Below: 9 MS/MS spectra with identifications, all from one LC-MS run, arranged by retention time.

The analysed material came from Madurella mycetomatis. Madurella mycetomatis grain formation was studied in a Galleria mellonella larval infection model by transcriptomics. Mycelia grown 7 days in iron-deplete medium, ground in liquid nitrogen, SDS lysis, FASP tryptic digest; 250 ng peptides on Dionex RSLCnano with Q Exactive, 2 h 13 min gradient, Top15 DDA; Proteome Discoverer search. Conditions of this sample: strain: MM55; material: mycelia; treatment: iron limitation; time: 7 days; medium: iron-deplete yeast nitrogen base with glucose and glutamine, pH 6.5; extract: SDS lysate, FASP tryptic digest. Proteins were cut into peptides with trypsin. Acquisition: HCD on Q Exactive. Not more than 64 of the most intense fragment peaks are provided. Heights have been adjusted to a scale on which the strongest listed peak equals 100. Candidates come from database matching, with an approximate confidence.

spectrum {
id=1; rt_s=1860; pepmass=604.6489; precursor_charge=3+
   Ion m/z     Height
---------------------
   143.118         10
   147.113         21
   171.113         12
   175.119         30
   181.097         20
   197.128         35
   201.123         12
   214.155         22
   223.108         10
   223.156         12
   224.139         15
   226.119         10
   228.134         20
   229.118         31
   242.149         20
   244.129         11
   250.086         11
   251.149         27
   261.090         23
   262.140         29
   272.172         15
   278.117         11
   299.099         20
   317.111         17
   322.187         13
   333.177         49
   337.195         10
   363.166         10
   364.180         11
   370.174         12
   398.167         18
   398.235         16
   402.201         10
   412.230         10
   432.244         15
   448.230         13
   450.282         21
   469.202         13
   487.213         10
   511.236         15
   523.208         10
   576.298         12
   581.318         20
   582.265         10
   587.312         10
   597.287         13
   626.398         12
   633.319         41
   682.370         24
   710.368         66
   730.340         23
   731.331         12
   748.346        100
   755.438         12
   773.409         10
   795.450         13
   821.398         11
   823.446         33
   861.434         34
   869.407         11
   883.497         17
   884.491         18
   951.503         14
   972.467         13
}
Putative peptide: KAHLMEIQIN(deam)GGSVADK, fairly confident
PTMs: deamidation on N10
Protein: Large ribosomal subunit protein uL3 (MMYC01_200726, A0A175WGT8)
Peak assignments: internal-VA-CO 143.118, y1 147.113, internal-VA 171.113, internal-IN(deam)-CO 201.123, internal-IQ-CO 214.155, internal-HL-CO 223.156, internal-IN(deam) 229.118, internal-IQ 242.149, y2-H2O 244.129, internal-HL 251.149, internal-ME 261.090, y2 262.140, internal-N(deam)GGS 317.111, internal-AHL 322.187, y3 333.177, b3 337.195, b7 2+ 412.230, y4 432.244, b4 450.282, internal-HLME 511.236, y6 576.298, b5 581.318, y7 633.319, a6 682.370, b6 710.368, y8-H2O 730.340, y8-NH3 731.331, y8 748.346, a7 795.450, b7 823.446, y9 861.434, b8 951.503, y10-NH3 972.467

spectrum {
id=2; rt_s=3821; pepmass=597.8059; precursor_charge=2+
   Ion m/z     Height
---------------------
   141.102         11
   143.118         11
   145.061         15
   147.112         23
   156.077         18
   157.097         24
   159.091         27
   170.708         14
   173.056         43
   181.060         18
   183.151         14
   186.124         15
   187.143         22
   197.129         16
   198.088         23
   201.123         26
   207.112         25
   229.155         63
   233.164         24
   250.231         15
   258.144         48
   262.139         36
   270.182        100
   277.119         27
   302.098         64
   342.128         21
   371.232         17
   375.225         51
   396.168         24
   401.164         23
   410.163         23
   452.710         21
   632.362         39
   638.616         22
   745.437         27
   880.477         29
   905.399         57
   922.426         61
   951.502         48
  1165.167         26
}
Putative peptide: DGEFISGILDK selected as M+1, confident
PTMs: none
Protein: DNA-directed RNA polymerase subunit (MMYC01_209845, A0A175VQE7)
Peak assignments: a2 145.061, y1 147.112, b2 173.056, internal-ISG 258.144, y2 262.139, b3 302.098, y3 375.225, y6 632.362, y7 745.437

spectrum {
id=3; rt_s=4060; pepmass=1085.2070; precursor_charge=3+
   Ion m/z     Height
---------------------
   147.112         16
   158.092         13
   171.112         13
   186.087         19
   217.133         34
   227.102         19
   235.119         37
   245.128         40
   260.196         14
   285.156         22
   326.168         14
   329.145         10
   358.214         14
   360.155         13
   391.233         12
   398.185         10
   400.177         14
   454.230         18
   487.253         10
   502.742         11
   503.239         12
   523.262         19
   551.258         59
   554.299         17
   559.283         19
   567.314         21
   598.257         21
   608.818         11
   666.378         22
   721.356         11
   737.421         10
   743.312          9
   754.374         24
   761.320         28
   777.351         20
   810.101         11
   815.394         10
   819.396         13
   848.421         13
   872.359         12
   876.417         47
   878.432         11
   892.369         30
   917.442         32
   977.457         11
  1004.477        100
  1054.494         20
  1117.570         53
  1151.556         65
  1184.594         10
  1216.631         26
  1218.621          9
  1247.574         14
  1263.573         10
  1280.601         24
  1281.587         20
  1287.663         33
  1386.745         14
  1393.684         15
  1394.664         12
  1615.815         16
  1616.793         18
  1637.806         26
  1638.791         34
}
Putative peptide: NAVEHPEVQIVAVNDPFIEPHYAEYMLK selected as M+1, confident
PTMs: none
Protein: Glyceraldehyde-3-phosphate dehydrogenase (MMYC01_202119, G0Z838)
Peak assignments: y1 147.112, a2 158.092, internal-AV 171.112, b2 186.087, internal-PF-CO 217.133, internal-PE 227.102, internal-HP 235.119, internal-PF 245.128, y2 260.196, b3 285.156, internal-PEV 326.168, internal-VND 329.145, internal-PFI 358.214, internal-DPF 360.155, y3 391.233, internal-PEVQ 454.230, internal-PFIE 487.253, b9 2+ 502.742, a5 523.262, b5 551.258, y4 554.299, b10 2+ 559.283, internal-PEVQI 567.314, internal-PHYAE 598.257, b11 2+ 608.818, internal-PEVQIV 666.378, y6 754.374, internal-PHYAEY 761.320, b7 777.351, y13 2+ 819.396, b16-NH3 2+ 848.421, b8 876.417, y7 917.442, b9 1004.477, y8 1054.494, b10 1117.570, y9 1151.556, b11 1216.631, y10-NH3 1263.573, y10 1280.601, b12 1287.663, b13 1386.745, y11 1393.684, b15 1615.815, y13 1637.806

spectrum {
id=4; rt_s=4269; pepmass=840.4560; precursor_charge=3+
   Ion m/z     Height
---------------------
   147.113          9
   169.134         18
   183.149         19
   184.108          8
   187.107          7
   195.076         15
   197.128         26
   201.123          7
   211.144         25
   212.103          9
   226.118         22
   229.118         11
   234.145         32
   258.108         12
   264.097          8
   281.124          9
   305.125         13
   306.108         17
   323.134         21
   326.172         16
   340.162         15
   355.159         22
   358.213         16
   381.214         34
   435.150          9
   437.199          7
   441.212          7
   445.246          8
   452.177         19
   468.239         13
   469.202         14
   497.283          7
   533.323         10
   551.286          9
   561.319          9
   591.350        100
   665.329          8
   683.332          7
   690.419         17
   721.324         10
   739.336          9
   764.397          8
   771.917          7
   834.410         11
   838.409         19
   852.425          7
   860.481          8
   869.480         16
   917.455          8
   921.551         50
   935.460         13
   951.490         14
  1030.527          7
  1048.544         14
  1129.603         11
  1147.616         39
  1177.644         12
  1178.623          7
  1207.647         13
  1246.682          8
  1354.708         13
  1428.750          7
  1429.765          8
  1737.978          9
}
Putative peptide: NPQELTVPVIGGHSGETIVPLFSK, confident
PTMs: none
Protein: Malate dehydrogenase (MMYC01_208762, A0A175VPT8)
Peptide ends: one end was not made by the enzyme
Peak assignments: y1 147.113, internal-VP-CO 169.134, internal-PL-CO 183.149, a2 184.108, b2-NH3 195.076, internal-VP 197.128, internal-TV 201.123, internal-PL 211.144, b2 212.103, internal-PQ 226.118, y2 234.145, internal-QE 258.108, b3-NH3 323.134, b3 340.162, internal-PQE 355.159, internal-PLF 358.213, y3 381.214, a4 441.212, internal-PLFS 445.246, b4-NH3 452.177, b4 469.202, y5 591.350, b6-H2O 665.329, b6 683.332, y6 690.419, b7-H2O 764.397, y17-H2O 2+ 860.481, y17 2+ 869.480, y11 1177.644, b23-NH3 2+ 1178.623, y13-NH3 1354.708, y14 1428.750, y14 iso1 1429.765

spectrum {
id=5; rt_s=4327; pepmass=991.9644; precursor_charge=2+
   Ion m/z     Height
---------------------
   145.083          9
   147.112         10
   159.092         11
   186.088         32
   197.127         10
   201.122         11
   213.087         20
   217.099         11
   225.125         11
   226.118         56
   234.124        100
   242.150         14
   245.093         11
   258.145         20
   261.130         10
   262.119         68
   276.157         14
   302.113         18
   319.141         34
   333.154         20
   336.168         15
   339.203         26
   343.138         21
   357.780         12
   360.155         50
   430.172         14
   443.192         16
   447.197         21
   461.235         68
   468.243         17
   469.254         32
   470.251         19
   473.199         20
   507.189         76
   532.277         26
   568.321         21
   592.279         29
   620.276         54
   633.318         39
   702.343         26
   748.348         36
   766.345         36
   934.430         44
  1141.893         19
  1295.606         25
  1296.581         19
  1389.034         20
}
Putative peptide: NFGQIQFDVWDTAGQEK, confident
PTMs: none
Protein: GTP-binding nuclear protein (MMYC01_207430, A0A175VUN5)
Peptide ends: one end was not made by the enzyme
Peak assignments: y1 147.112, immonium W 159.092, internal-GQ 186.088, a2 234.124, internal-QI 242.150, b2-NH3 245.093, y2-H2O 258.145, b2 262.119, y2 276.157, b3-NH3 302.113, b3 319.141, internal-FGQ 333.154, b4-NH3 430.172, b4 447.197, y4 461.235, y5 532.277, y6 633.318, y7 748.348, y8 934.430, y11 1295.606

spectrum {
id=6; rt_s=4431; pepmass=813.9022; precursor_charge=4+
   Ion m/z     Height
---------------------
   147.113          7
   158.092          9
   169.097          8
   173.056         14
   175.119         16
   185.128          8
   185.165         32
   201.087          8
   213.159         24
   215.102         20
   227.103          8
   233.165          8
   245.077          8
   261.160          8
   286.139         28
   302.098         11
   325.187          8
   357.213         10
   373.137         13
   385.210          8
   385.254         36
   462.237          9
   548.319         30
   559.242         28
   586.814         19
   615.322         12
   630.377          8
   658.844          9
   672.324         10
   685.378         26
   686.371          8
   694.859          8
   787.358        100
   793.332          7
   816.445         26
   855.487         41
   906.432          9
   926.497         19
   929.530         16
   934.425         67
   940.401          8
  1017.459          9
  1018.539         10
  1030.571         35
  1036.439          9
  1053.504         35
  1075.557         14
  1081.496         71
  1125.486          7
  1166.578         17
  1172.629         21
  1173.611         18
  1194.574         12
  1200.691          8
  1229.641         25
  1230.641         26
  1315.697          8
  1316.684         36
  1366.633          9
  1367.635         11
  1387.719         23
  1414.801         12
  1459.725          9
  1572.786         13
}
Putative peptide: RGTEDLDFFIGDEAINAASGPGYGLHYPIR selected as M+1, confident
PTMs: none
Protein: Actin-related protein 3 (MMYC01_200736, A0A175WFZ8)
Peak assignments: b3 2+ 158.092, internal-GD 173.056, y1 175.119, internal-AI 185.128, internal-EA 201.087, internal-FI-CO 233.165, internal-ED 245.077, internal-FI 261.160, internal-IGD 286.139, internal-GDE 302.098, internal-GDEA 373.137, y3 385.254, y4 548.319, b5 559.242, y10 2+ 586.814, y11 2+ 615.322, y12 2+ 658.844, b6 672.324, y5 685.378, b7 787.358, y7 855.487, a8 906.432, b8 934.425, y8 1018.539, a9 1053.504, y9 1075.557, b9 1081.496, a10 1166.578, y10 1172.629, b10 1194.574, y11 1229.641, y11 iso1 1230.641, y12 1316.684, b12 1366.633, b12 iso1 1367.635, y13 1387.719, y15 1572.786

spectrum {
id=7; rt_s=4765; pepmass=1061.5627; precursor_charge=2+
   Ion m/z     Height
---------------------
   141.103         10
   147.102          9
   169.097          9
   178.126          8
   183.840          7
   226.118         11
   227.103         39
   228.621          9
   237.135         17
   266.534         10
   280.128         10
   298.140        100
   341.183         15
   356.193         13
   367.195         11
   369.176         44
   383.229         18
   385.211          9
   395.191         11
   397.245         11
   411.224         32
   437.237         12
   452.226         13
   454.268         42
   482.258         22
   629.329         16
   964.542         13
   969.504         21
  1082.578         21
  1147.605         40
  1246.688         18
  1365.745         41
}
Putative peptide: APEALFQPSVLGLESGGIHVT, fairly confident
PTMs: none
Protein: Actin (MMYC01_205364, A0A175W1E5)
Peptide ends: one end was not made by the enzyme
Peak assignments: a2 141.103, b2 169.097, internal-QP 226.118, internal-PE 227.103, internal-HV 237.135, b3-H2O 280.128, b3 298.140, a4 341.183, y3 356.193, b4 369.176, internal-PSVL 397.245, internal-PEAL 411.224, a5 454.268, b5 482.258, b6 629.329, y10 969.504, y11 1082.578, y14 1365.745

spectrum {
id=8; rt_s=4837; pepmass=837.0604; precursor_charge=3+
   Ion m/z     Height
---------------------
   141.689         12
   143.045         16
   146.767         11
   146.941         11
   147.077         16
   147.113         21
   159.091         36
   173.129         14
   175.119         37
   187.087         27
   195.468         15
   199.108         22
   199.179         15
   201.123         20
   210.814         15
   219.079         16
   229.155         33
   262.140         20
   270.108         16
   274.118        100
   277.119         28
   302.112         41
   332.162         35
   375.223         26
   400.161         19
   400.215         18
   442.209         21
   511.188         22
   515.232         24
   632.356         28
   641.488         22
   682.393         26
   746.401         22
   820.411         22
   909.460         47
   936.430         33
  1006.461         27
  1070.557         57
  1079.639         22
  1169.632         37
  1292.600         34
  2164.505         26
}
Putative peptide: DWYPPGHGDVFESLYNSGILDK, fairly confident
PTMs: none
Protein: UTP--glucose-1-phosphate uridylyltransferase (MMYC01_210161, A0A175VPZ3)
Peptide ends: one end was not made by the enzyme
Peak assignments: y1 147.113, immonium W 159.091, y2 262.140, a2 274.118, b2 302.112, y3 375.223, y6 632.356, y7 746.401, y15-NH3 2+ 820.411, y8 909.460

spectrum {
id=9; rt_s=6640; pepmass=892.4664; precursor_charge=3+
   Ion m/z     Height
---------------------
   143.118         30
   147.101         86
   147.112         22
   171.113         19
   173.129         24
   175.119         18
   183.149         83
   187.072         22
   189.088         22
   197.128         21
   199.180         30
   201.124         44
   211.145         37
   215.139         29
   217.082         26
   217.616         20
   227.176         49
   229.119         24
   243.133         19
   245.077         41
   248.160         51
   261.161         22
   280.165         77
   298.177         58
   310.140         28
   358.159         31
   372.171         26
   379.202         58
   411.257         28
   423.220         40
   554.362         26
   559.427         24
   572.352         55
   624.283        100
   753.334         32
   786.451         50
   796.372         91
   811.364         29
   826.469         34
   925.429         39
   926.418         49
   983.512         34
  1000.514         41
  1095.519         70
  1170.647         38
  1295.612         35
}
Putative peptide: STN(deam)EILLLDVAPLSLGIETAGGMMTK, fairly confident
PTMs: deamidation on N3
Protein: Heat shock 70 kDa protein (MMYC01_202034, A0A175WDC7)
Peak assignments: y1 147.112, b2 189.088, y2 248.160, internal-PLS-H2O 280.165, internal-PLS 298.177, internal-N(deam)EI 358.159, y3 379.202, y6 624.283, y8 796.372, y9 925.429, b9-NH3 983.512, b9 1000.514, y11 1095.519, b11 1170.647, y13 1295.612